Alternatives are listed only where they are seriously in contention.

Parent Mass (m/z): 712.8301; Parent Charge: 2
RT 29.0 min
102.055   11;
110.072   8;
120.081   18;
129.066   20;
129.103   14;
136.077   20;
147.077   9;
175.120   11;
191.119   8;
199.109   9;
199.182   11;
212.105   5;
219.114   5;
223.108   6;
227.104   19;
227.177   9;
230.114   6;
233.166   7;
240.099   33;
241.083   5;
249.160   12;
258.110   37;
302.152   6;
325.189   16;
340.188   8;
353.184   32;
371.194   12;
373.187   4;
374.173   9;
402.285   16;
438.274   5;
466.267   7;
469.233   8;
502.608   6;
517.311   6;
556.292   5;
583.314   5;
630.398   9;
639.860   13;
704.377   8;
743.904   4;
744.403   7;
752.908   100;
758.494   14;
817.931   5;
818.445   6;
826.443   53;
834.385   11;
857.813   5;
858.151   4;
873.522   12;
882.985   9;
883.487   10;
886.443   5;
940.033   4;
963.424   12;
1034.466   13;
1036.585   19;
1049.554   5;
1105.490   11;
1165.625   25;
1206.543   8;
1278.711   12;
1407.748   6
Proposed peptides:
  AFTAAEYDYFAR - 99%
Chemical formula: C67H89N15O20
Theoretical neutral mass: 1423.6408 Da
Error: +3.4 ppm
Intensity explained: 17%
Species: Acididesulfobacillus acetoxydans
Precursor neutral mass: 1423.646 Da
Order not shown by the fragments: A1-F2, Y7-D8, Y9-A11
Annotation: 102.055 (immonium E), 120.081 (immonium F), 136.077 (immonium Y), 175.120 (y1+), 191.119 (a2+), 219.114 (b2+), 302.152 (b3-H2O+), 373.187 (b4-H2O+), 556.292 (y4+), 834.385 (y6+), 963.424 (y7+), 1034.466 (y8+), 1105.490 (y9+), 1206.543 (y10+)
Another precursor seems to contribute: EQIIFPEIEYDKIDKVR, 3+, precursor 712.39. Ions: 258.110 (b2+), 371.194 (b3+), 402.285 (y3+), 517.311 (y4+), 630.398 (y5+), 758.494 (y6+), 873.522 (y7+), 1036.585 (y8+), 1165.625 (y9+), 1278.711 (y10+), 1407.748 (y11+)

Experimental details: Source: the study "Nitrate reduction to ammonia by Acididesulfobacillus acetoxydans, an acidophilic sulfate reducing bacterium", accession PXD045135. Derived from Acididesulfobacillus acetoxydans. The sample: strain: DSM 29876; material: cells; medium: anoxic basal medium with glycerol and yeast extract; time: mid-exponential phase; treatment: nitrate as electron acceptor (20 mM nitrate). Proteins were digested with trypsin. Which instrument and fragmentation? Orbitrap Exploris 480 and HCD.